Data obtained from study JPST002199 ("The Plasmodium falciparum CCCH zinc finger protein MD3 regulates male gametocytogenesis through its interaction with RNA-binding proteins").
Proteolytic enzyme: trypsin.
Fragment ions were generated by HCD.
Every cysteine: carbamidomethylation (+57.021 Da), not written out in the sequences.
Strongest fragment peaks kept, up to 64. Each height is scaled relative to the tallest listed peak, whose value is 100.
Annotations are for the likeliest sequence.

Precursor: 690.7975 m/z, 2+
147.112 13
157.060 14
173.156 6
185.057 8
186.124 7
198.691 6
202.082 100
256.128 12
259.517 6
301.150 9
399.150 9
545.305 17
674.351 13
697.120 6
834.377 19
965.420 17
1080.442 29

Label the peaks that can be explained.
147.112 y1 +K | 545.305 y5 | 674.351 y6 +E | 834.377 y7 +C | 965.420 y8 +M | 1080.442 y9 +D | 202.082 b2 +SN | 301.150 b3 +V | 185.057 b2-NH3 | 399.150 b4-NH3

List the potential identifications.
SNVDMCEGNNIK 99%

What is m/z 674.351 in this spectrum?
The peak at m/z 674.351 is y6: the last 6 residues (EGNNIK), charge 1+.

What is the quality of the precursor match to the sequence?
From the calculated m/z, 690.7978, an error of -0.4 ppm follows.